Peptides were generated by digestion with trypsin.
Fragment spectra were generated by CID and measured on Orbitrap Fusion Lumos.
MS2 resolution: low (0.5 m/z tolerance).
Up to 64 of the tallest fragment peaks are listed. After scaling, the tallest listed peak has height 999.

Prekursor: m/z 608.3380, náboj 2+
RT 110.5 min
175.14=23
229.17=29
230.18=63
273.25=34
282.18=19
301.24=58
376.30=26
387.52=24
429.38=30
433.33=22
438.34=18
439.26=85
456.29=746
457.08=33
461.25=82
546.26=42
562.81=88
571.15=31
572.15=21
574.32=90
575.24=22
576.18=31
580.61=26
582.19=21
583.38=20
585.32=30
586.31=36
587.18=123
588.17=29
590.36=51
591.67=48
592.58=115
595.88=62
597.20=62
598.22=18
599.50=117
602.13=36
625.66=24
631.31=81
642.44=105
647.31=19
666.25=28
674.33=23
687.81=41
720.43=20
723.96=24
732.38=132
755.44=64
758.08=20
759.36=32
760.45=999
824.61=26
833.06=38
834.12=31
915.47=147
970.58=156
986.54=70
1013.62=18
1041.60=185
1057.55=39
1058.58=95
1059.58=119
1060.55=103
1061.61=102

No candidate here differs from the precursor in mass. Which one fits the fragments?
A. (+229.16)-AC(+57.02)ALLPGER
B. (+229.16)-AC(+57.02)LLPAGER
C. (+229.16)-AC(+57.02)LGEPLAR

The answer is C, (+229.16)-AC(+57.02)LGEPLAR.

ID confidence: high, 99%
Ion assignments: b_5 760.45; y_4 456.29; b_8 1041.60; b_7 970.58; y_8 915.47; a_5 732.38; precursor-H2O++ 599.50; y_6 642.44; b_3 574.32; y_4-NH3 439.26; b_2 461.25; b_4 631.31; y_7 755.44; b_1 301.24; a_3 546.26; a_1 273.25; y_5 585.32; y_2-NH3 229.17; y_1 175.14; a_2 433.33; b_3 iso1 575.24; y_4-H2O 438.34